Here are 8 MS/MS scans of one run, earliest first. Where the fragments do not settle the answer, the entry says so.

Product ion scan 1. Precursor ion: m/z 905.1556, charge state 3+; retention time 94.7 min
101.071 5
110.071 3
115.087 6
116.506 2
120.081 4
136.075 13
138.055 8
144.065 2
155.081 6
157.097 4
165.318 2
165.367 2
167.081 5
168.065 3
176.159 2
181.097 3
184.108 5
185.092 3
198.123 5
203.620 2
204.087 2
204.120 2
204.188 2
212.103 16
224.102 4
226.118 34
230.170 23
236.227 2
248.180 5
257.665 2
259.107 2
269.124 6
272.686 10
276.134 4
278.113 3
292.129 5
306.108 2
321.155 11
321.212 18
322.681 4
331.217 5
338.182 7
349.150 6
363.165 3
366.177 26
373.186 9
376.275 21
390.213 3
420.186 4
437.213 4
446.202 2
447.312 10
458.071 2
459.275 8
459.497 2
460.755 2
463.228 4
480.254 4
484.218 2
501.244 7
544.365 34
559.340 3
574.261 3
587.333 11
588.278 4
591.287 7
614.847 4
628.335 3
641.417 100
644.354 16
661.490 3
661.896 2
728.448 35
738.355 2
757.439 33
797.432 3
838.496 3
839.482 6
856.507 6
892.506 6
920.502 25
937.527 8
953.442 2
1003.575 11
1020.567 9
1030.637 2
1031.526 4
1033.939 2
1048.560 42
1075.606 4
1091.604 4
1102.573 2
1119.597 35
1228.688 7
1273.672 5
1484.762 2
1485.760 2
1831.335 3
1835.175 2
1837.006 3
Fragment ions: 376.275 (y1), 447.312 (y2), 544.365 (y3), 272.686 (y3++), 641.417 (y4), 321.212 (y4++), 728.448 (y5), 856.507 (y6), 1003.575 (y7), 1228.688 (y9), 614.847 (y9++), 797.432 (y13++), 331.217 (b1), 459.275 (b2), 587.333 (b3), 644.354 (b4), 757.439 (b5), 920.502 (b6), 1048.560 (b7), 1119.597 (b8), 1273.672 (b10), 1484.762 (b12), 838.496 (y6-H2O), 839.482 (y6-NH3), 1031.526 (b7-NH3), 1102.573 (b8-NH3), 559.340 (a3), 892.506 (a6), 1020.567 (a7), 1091.604 (a8), 155.081 (internal PG), 157.097 (internal SP-CO), 167.081 (internal SP-H2O), 184.108 (internal PN-CO), 185.092 (internal SP), 198.123 (internal PQ-CO), 212.103 (internal PN), 226.118 (internal PQ), 269.124 (internal GPN), 276.134 (internal QF), 292.129 (internal YQ), 363.165 (internal YQA), 366.177 (internal PGPN), 373.186 (internal PQF), 437.213 (internal PNPQ), 463.228 (internal PGPNP), 501.244 (internal PQFQ), 588.278 (internal PQFQS), 591.287 (internal PGPNPQ), 101.071 (imm(Q)), 120.081 (imm(F)), 136.075 (imm(Y)), 230.170 (tag ion), 1485.760 (b12 M+1)
Assignment: [TMT6plex]-TQQGLYQAPGPNPQFQSPPAK[TMT6plex] as its M+1 isotope, probability 0.99
PTMs: a TMT 6/10/11-plex tag on the N-terminus and a TMT 6/10/11-plex tag on K21
Share of listed intensity explained: 82%
Protein: Breast cancer anti-estrogen resistance protein 1 (Bcar1, Q61140)
Protein positions: 127-147
Stretches of unproven order: P9-G10, P11-N12, P13-Q14

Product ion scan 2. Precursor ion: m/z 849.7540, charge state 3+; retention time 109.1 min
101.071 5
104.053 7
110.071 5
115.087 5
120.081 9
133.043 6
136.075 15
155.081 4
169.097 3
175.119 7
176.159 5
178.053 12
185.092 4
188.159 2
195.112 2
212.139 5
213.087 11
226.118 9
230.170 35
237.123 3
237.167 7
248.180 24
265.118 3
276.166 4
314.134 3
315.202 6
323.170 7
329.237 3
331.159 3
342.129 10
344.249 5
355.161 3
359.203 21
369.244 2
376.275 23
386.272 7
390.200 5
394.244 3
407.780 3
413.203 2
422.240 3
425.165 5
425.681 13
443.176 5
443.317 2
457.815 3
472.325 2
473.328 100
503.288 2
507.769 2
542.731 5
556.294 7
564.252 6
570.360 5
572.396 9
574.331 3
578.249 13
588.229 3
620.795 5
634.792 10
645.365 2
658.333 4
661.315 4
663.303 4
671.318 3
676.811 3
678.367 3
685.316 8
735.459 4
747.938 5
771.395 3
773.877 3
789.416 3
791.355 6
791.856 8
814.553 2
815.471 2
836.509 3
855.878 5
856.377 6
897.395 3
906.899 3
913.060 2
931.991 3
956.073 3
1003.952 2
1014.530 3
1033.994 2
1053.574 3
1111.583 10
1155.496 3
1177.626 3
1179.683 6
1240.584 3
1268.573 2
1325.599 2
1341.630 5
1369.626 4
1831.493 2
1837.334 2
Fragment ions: none
Assignment: unassigned

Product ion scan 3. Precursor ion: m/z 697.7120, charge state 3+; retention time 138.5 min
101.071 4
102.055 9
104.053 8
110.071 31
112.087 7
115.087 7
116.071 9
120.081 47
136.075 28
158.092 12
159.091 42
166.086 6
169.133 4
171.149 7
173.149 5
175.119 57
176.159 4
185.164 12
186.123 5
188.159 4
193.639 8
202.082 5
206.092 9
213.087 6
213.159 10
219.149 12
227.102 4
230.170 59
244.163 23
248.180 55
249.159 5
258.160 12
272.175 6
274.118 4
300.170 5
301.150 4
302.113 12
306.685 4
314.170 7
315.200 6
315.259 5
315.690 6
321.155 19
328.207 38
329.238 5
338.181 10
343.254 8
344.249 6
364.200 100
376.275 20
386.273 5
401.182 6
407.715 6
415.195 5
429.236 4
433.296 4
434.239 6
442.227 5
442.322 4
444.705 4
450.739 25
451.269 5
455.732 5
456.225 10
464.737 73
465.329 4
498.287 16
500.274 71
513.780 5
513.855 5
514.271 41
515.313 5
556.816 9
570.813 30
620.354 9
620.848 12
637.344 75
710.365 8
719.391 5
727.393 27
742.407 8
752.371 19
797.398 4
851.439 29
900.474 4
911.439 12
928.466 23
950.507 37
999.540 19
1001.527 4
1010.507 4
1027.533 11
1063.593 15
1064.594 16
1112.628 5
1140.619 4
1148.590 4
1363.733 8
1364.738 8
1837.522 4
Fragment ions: 175.119 (y1), 338.181 (y2), 451.269 (y3), 637.344 (y4), 752.371 (y5), 851.439 (y6), 950.507 (y7), 1063.593 (y8), 1363.733 (y11), 386.273 (b1), 193.639 (b1++), 515.313 (b2), 258.160 (b2++), 306.685 (b3++), 727.393 (b4), 364.200 (b4++), 407.715 (b5++), 928.466 (b6), 464.737 (b6++), 1027.533 (b7), 514.271 (b7++), 1140.619 (b8), 570.813 (b8++), 158.092 (y1-NH3), 321.155 (y2-NH3), 434.239 (y3-NH3), 498.287 (b2-NH3), 710.365 (b4-NH3), 797.398 (b5-NH3), 911.439 (b6-NH3), 455.732 (b6-H2O++), 456.225 (b6-NH3++), 1010.507 (b7-NH3), 900.474 (a6), 999.540 (a7), 1112.628 (a8), 185.164 (internal VI-CO), 202.082 (internal SN), 213.087 (internal PD), 213.159 (internal VI), 227.102 (internal EP), 272.175 (internal WL-CO), 274.118 (internal DW-CO), 300.170 (internal WL), 301.150 (internal SNV), 302.113 (internal DW), 314.170 (internal VVD), 401.182 (internal VDW), 415.195 (internal DWL), 102.055 (imm(E)), 112.087 (imm(R-NH3)), 136.075 (imm(Y)), 159.091 (imm(W)), 230.170 (tag ion), 1064.594 (y8 M+1), 1364.738 (y11 M+1)
Assignment: [TMT6plex]-REPDSNVIVVDWLYR as its M+1 isotope, probability 0.99
PTMs: a TMT 6/10/11-plex tag on the N-terminus
Share of listed intensity explained: 65%
Protein: Lipoprotein lipase (Lpl, P11152)
Protein positions: 102-116
Stretches of unproven order: none

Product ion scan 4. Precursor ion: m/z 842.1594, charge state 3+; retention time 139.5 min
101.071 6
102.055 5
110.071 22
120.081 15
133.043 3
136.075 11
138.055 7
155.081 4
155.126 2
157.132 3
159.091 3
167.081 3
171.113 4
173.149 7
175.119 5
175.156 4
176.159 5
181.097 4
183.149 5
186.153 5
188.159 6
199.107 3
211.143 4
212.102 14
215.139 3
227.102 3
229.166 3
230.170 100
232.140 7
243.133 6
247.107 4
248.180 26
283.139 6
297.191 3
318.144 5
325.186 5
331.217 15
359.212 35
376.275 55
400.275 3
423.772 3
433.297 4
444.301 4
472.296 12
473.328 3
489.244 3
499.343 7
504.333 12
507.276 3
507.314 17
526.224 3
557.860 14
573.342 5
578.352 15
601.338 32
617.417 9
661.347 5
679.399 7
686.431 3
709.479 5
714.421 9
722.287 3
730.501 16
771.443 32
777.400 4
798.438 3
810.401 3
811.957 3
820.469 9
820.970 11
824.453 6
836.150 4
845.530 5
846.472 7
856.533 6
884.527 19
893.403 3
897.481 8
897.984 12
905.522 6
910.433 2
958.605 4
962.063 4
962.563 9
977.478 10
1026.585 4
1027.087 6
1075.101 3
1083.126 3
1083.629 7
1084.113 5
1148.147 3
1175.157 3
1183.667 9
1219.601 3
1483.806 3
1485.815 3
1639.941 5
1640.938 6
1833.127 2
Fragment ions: 376.275 (y1), 504.333 (y2), 617.417 (y3), 730.501 (y4), 845.530 (y5), 958.605 (y6), 557.860 (y7++), 679.399 (y9++), 1639.941 (y12), 820.469 (y12++), 905.522 (y14++), 962.063 (y15++), 1026.585 (y16++), 1083.126 (y17++), 359.212 (b1), 472.296 (b2), 601.338 (b3), 714.421 (b4), 771.443 (b5), 884.527 (b6), 897.481 (b14++), 811.957 (y12-NH3++), 331.217 (a1), 444.301 (a2), 573.342 (a3), 686.431 (a4), 856.533 (a6), 836.150 (precursor-NH3+++), 283.139 (internal PNA), 325.186 (internal IPN), 526.224 (internal PNAQD), 101.071 (imm(Q)), 102.055 (imm(E)), 230.170 (tag ion), 820.970 (y12++ M+1), 897.984 (b14++ M+1), 962.563 (y15++ M+1), 1027.087 (y16++ M+1), 1083.629 (y17++ M+1), 1640.938 (y12 M+1)
Assignment: [TMT6plex]-EIEIGIPNAQDRLDILQK[TMT6plex] as its M+1 isotope, probability 0.99
PTMs: a TMT 6/10/11-plex tag on the N-terminus and a TMT 6/10/11-plex tag on K18
Share of listed intensity explained: 60%
Protein: ATPase family gene 2 protein homolog A (Afg2a, Q3UMC0)
Protein positions: 518-535
Stretches of unproven order: P7-A9, Q10-D11

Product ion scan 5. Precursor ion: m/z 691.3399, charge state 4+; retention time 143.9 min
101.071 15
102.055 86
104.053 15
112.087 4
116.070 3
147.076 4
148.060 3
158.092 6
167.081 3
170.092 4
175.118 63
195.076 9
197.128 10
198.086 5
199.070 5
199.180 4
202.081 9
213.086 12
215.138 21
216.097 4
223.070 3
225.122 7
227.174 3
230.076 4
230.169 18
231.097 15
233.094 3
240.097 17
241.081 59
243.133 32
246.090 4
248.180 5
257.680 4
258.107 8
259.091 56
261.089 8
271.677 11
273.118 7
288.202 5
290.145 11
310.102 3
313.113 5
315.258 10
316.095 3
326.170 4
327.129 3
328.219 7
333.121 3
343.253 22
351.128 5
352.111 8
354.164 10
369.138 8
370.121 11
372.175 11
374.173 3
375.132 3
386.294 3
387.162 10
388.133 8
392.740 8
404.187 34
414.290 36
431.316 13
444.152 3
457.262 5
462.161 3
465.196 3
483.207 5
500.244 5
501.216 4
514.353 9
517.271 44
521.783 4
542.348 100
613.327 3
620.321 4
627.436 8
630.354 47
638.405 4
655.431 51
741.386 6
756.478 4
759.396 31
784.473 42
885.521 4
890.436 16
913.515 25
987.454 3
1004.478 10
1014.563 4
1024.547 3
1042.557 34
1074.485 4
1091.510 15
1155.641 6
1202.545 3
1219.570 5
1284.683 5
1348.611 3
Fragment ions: 175.118 (y1), 290.145 (y2), 404.187 (y3), 517.271 (y4), 630.354 (y5), 759.396 (y6), 890.436 (y7), 1004.478 (y8), 1091.510 (y9), 1219.570 (y10), 1348.611 (y11), 343.253 (b1), 414.290 (b2), 542.348 (b3), 655.431 (b4), 784.473 (b5), 913.515 (b6), 1042.557 (b7), 1155.641 (b8), 1284.683 (b9), 158.092 (y1-NH3), 273.118 (y2-NH3), 387.162 (y3-NH3), 500.244 (y4-NH3), 613.327 (y5-NH3), 741.386 (y6-H2O), 987.454 (y8-NH3), 1074.485 (y9-NH3), 1202.545 (y10-NH3), 638.405 (b4-NH3), 1024.547 (b7-H2O), 315.258 (a1), 386.294 (a2), 514.353 (a3), 627.436 (a4), 756.478 (a5), 885.521 (a6), 1014.563 (a7), 198.086 (internal QS-H2O), 199.180 (internal LL-CO), 202.081 (internal SN), 215.138 (internal LE-CO), 216.097 (internal QS), 225.122 (internal LE-H2O), 227.174 (internal LL), 230.076 (internal ND), 231.097 (internal EE-CO), 233.094 (internal ME-CO), 240.097 (internal EQ-H2O), 241.081 (internal EE-H2O), 243.133 (internal LE), 246.090 (internal NM), 258.107 (internal EQ), 259.091 (internal EE), 261.089 (internal ME), 333.121 (internal SNM), 354.164 (internal LEE-H2O), 370.121 (internal EEE-H2O), 372.175 (internal LEE), 374.173 (internal MEL), 375.132 (internal NME), 388.133 (internal EEE), 462.161 (internal SNME), 501.216 (internal LEEE), 101.071 (imm(Q)), 102.055 (imm(E)), 104.053 (imm(M)), 112.087 (imm(R-NH3)), 230.169 (tag ion)
Assignment: [TMT6plex]-IAQLEEELEEEQSNMELLNDR as its M+1 isotope, probability 0.99
PTMs: a TMT 6/10/11-plex tag on the N-terminus
Share of listed intensity explained: 87%
Protein: Myosin-10 (Myh10, Q61879)
Protein positions: 1738-1758
Stretches of unproven order: none

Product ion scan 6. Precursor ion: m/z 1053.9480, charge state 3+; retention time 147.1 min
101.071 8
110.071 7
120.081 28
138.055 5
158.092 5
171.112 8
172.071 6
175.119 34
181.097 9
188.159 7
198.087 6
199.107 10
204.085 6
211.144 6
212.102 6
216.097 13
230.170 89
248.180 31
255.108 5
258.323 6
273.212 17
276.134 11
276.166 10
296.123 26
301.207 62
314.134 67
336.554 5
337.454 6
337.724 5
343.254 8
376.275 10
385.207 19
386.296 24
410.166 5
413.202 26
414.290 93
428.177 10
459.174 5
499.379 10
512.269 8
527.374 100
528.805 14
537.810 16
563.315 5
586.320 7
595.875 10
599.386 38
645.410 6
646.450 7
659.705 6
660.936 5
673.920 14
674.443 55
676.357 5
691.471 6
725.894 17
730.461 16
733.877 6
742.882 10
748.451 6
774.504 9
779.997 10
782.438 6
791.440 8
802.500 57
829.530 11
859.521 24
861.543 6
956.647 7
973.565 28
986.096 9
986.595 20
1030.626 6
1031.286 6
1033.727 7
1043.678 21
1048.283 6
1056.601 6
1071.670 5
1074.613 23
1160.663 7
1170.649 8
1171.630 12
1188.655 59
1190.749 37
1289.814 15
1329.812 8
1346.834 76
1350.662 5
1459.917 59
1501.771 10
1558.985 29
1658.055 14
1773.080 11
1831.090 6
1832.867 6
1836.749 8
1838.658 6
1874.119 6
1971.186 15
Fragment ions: 175.119 (y1), 276.166 (y2), 599.386 (y5), 956.647 (y6), 1043.678 (y7), 1190.749 (y8), 595.875 (y8++), 1289.814 (y9), 645.410 (y9++), 1346.834 (y10), 673.920 (y10++), 1459.917 (y11), 730.461 (y11++), 1558.985 (y12), 779.997 (y12++), 1658.055 (y13), 829.530 (y13++), 1773.080 (y14), 1874.119 (y15), 1971.186 (y16), 986.096 (y16++), 301.207 (b1), 414.290 (b2), 527.374 (b3), 674.443 (b4), 802.500 (b5), 859.521 (b6), 973.565 (b7), 1074.613 (b8), 1188.655 (b9), 1501.771 (b12), 158.092 (y1-NH3), 1329.812 (y10-NH3), 1056.601 (b8-H2O), 1170.649 (b9-H2O), 1171.630 (b9-NH3), 273.212 (a1), 386.296 (a2), 499.379 (a3), 646.450 (a4), 774.504 (a5), 1160.663 (a9), 171.112 (internal LG), 172.071 (internal GN), 181.097 (internal PT-H2O), 198.087 (internal NT-H2O), 199.107 (internal PT), 211.144 (internal PL), 212.102 (internal NP), 216.097 (internal NT), 276.134 (internal FQ), 296.123 (internal PTD-H2O), 314.134 (internal PTD), 413.202 (internal PTDV), 428.177 (internal NPTD), 512.269 (internal PTDVV), 101.071 (imm(Q)), 120.081 (imm(F)), 230.170 (tag ion), 986.595 (y16++ M+1)
Assignment: [TMT6plex]-AIIFQGNTNPTDVVLGVFSK[TMT6plex]PLITR as its M+1 isotope, probability 0.99
PTMs: a TMT 6/10/11-plex tag on the N-terminus and a TMT 6/10/11-plex tag on K20
Share of listed intensity explained: 82%
Protein: Neuropilin-1 (Nrp1, P97333)
Protein positions: 378-402
Stretches of unproven order: P21-I23

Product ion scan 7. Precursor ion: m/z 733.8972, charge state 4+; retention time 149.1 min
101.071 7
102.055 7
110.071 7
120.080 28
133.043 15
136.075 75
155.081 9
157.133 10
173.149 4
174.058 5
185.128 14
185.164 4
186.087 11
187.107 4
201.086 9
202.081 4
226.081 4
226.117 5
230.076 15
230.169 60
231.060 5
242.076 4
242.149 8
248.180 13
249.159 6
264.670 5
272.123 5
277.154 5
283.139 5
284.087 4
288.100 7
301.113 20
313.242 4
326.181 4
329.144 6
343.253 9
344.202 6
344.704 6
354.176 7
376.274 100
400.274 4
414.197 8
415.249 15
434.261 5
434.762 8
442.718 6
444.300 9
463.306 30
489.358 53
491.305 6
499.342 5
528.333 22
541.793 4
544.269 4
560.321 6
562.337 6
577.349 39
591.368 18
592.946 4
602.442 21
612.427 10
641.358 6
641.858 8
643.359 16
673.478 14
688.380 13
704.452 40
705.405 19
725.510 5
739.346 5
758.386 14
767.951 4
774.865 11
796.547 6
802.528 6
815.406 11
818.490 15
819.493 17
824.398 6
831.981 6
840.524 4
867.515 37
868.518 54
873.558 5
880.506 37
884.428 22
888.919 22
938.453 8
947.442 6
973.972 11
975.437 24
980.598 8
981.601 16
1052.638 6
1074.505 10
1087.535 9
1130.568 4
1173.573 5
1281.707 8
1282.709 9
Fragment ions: 376.274 (y1), 489.358 (y2), 602.442 (y3), 673.478 (y4), 802.528 (y5), 873.558 (y6), 767.951 (y13++), 831.981 (y15++), 880.506 (y16++), 415.249 (b2), 528.333 (b3), 643.359 (b4), 758.386 (b5), 815.406 (b6), 975.437 (b7), 1074.505 (b8), 1173.573 (b9), 947.442 (a7), 186.087 (internal GAG), 226.117 (internal PGA), 272.123 (internal AEA), 283.139 (internal PGAG), 354.176 (internal PGAGA), 102.055 (imm(E)), 133.043 (imm(C(cam))), 230.169 (tag ion)
Assignment: [TMT6plex]-NAIDDGC[Carbamidomethyl]VVPGAGAVEVALAEALIK[TMT6plex] plus a sodium ion in place of a proton (+21.982 Da), site not determined, probability 0.90
Protein: T-complex protein 1 subunit zeta (Cct6a, P80317)
Protein positions: 400-424

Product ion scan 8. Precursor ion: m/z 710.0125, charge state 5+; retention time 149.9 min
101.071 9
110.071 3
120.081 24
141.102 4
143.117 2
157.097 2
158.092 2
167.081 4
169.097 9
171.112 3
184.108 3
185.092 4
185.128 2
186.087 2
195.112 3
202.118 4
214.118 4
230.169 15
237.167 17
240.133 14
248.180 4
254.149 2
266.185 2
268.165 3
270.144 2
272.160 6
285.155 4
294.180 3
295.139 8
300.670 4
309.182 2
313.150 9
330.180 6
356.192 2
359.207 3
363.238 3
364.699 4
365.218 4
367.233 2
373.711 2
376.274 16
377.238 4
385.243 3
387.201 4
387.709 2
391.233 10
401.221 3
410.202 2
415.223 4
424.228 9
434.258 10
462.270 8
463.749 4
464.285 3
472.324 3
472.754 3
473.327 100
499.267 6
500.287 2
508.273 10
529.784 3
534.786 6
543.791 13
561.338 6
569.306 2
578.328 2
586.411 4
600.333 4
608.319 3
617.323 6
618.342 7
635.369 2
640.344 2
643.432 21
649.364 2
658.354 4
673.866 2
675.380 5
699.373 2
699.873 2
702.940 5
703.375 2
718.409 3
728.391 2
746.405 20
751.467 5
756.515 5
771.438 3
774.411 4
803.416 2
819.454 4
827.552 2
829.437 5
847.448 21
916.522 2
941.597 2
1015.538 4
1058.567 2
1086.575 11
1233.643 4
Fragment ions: 376.274 (y1), 473.327 (y2), 237.167 (y2++), 586.411 (y3), 643.432 (y4), 756.515 (y5), 827.552 (y6), 941.597 (y7), 702.940 (y12++), 751.467 (y13++), 377.238 (b1), 434.258 (b2), 618.342 (b4), 746.405 (b5), 847.448 (b6), 1015.538 (b8), 1086.575 (b9), 1233.643 (b10), 600.333 (b4-H2O), 728.391 (b5-H2O), 829.437 (b6-H2O), 718.409 (a5), 819.454 (a6), 141.102 (internal PA-CO), 143.117 (internal VA-CO), 157.097 (internal PS-CO), 158.092 (internal NA-CO), 167.081 (internal PS-H2O), 169.097 (internal PA), 171.112 (internal VA), 185.092 (internal PS), 185.128 (internal AL), 186.087 (internal NA), 195.112 (internal PP), 214.118 (internal VN), 240.133 (internal PAA), 254.149 (internal LSA-H2O), 268.165 (internal PVA), 270.144 (internal TPA), 272.160 (internal LSA), 285.155 (internal AVN), 294.180 (internal PPV), 295.139 (internal PSQ-H2O), 313.150 (internal PSQ), 356.192 (internal AVNA), 365.218 (internal PPVA), 367.233 (internal PVAV), 385.243 (internal LSAL), 387.201 (internal PAAF), 391.233 (internal PPPV), 410.202 (internal PSQP), 462.270 (internal PPPVA), 464.285 (internal PPVAV), 500.287 (internal PAAFL), 561.338 (internal PPPVAV), 578.328 (internal PPVAVN), 101.071 (imm(Q)), 120.081 (imm(F)), 230.169 (tag ion)
Assignment: [TMT6plex]-FGPSQTPAAFLSALLPSQPPPVAVNALGLPK[TMT6plex] as its M+2 isotope, probability 0.98
PTMs: a TMT 6/10/11-plex tag on the N-terminus and a TMT 6/10/11-plex tag on K31
Share of listed intensity explained: 75%
Protein: Palladin (Palld, Q9ET54)
Protein positions: 852-882
Stretches of unproven order: P3-S4, P7-A8, L11-Q18, P20-V24

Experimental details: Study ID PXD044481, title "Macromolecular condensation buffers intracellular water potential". The sample was sourced from Mus musculus. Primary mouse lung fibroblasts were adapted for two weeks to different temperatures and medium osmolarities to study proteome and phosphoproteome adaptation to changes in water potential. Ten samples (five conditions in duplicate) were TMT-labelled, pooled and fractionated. Lysis in urea, Lys-C/trypsin digestion, TMT10plex labelling, pooled, basic pH reverse-phase fractionation into 18 fractions, nanoLC-MS/MS on Q Exactive Plus, data-dependent acquisition. Experimental condition: material: primary lung fibroblasts; tmt channels: control, hypoosmotic, hyperosmotic, low temperature, high temperature (duplicates) mixed in one run. The proteins were cleaved with trypsin. Ion dissociation was performed by HCD.